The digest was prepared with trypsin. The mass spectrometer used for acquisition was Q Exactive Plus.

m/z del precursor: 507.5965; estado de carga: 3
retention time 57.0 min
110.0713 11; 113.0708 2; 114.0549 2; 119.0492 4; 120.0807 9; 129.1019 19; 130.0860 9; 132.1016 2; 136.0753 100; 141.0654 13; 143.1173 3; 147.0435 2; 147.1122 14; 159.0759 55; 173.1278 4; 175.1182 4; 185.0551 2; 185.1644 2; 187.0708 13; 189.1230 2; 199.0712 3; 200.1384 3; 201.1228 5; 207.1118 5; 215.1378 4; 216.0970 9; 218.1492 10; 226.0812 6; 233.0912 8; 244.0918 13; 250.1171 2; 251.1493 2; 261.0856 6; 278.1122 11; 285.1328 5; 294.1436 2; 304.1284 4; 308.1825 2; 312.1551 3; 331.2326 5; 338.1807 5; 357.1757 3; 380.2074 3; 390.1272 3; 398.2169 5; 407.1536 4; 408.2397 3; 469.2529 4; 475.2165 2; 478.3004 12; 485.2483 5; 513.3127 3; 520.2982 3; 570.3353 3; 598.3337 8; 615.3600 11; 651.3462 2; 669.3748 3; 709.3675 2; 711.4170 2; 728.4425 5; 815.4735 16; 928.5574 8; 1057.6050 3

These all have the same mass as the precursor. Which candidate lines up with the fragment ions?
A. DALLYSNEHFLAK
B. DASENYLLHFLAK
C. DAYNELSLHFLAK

Candidate C. Matched b and y ions by option: 7 for A, 8 for B and 12 for C.

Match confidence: secure, 99%
Annotated peaks: y(1) = 147.1122, y(2) = 218.1492, y(3) = 331.2326, y(4) = 478.3004, y(5) = 615.3600, y(5)++ = 308.1825, y(6) = 728.4425, y(7) = 815.4735, y(7)++ = 408.2397, y(8) = 928.5574, y(9) = 1057.6050, y(12)+++ = 469.2529, b(2) = 187.0708, y(1)-H2O = 129.1019, y(1)-NH3 = 130.0860, y(2)-H2O = 200.1384, y(2)-NH3 = 201.1228, y(5)-NH3 = 598.3337, y(6)-NH3 = 711.4170, y(9)-H2O++ = 520.2982, a(2) = 159.0759, internal-NE-CO = 216.0970, internal-NE-H2O = 226.0812, internal-NE = 244.0918, internal-YN-CO = 250.1171, internal-LH = 251.1493, internal-YN = 278.1122, internal-HF = 285.1328, internal-SLH = 338.1807, internal-NEL = 357.1757, internal-LHF = 398.2169, internal-YNE = 407.1536, internal-SLHF = 485.2483, imm(H) = 110.0713, imm(F) = 120.0807, imm(Y) = 136.0753